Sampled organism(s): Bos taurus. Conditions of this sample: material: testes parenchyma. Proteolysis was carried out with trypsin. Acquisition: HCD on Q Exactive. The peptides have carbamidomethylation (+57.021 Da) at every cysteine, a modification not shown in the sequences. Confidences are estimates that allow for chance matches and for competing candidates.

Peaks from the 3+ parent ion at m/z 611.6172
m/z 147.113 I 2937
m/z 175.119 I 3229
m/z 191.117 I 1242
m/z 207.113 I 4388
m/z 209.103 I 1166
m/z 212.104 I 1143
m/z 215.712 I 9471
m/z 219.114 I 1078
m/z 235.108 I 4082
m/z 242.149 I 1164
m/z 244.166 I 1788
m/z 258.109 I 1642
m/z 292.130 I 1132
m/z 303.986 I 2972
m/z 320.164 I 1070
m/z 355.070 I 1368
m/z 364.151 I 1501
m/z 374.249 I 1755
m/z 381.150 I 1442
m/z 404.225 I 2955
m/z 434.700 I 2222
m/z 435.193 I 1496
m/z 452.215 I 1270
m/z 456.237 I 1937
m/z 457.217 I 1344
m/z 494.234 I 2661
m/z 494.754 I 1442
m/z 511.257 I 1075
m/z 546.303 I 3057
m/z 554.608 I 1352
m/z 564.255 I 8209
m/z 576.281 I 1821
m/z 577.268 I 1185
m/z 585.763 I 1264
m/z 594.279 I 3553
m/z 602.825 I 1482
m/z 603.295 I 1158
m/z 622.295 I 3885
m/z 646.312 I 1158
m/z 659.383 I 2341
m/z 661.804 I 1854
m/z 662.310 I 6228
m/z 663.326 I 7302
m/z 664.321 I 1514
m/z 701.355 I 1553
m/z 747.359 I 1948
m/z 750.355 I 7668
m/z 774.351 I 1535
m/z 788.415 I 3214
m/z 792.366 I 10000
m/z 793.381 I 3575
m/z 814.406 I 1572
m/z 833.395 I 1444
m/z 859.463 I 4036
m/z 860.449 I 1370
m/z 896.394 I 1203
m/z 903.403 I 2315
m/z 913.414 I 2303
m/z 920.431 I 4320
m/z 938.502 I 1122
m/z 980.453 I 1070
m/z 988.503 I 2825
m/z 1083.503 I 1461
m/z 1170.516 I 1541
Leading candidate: NEHLQQYQEVCTQR, 99%
Mods: only the fixed ones
Theoretical neutral mass: 1831.8271 Da
Intensity explained: 42%
Cleavages seen: 10 of 13
From protein: peptidylprolyl isomerase (FKBP15, A0AAA9TG77)
Residues: 818-831
Protein's organism: Bos taurus
Stretches of unproven order: N1-H3, T12-Q13
Annotation: y1 (175.12); y3 (404.23); y4 (564.26); y5 (663.33); y6 (792.37); y7 (920.43); y8 (1083.50); b3 (381.15); b4 (494.23); b5 (622.30); b6 (750.36); b7 (913.41); b7++ (457.22); b9 (1170.52); b9++ (585.76); y6-H2O (774.35); y7-NH3 (903.40); b7-NH3 (896.39); internal LQ (242.15); internal QE (258.11); internal QY (292.13)